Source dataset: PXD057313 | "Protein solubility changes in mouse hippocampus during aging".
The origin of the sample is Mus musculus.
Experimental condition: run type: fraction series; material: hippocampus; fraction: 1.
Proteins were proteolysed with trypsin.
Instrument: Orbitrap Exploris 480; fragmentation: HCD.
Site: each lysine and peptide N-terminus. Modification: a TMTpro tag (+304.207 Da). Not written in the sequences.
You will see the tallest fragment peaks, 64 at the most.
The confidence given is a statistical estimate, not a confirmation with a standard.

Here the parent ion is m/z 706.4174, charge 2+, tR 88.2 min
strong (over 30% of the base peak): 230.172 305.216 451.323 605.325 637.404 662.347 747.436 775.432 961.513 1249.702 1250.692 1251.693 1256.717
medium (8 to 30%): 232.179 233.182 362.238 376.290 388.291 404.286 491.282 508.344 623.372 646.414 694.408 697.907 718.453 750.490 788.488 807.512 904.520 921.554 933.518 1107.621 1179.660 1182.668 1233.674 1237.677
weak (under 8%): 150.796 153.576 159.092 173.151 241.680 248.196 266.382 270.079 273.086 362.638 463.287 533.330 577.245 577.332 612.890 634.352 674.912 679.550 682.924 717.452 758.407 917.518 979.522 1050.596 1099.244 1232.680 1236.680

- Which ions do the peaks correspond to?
  451.323 y1, 637.404 y2, 750.490 y3, 807.512 y4, 921.554 y5, 1050.596 y6, 362.238 b1, 491.282 b2, 605.325 b3, 662.347 b4, 775.432 b5, 961.513 b6, 904.520 y5-NH3, 758.407 b5-NH3, 463.287 a2, 577.332 a3, 634.352 a4, 747.436 a5, 933.518 a6, 697.907 precursor-NH3++, 159.092 Imm-W, 305.216 tag ion

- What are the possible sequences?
  GENGIWK
Chance of being right: 0.99

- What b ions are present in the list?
  b1, b2, b3, b4, b5 and b6.

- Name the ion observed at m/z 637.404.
  m/z 637.404 is assigned as y2, that is, the last 2 residues (WK), charge 1+.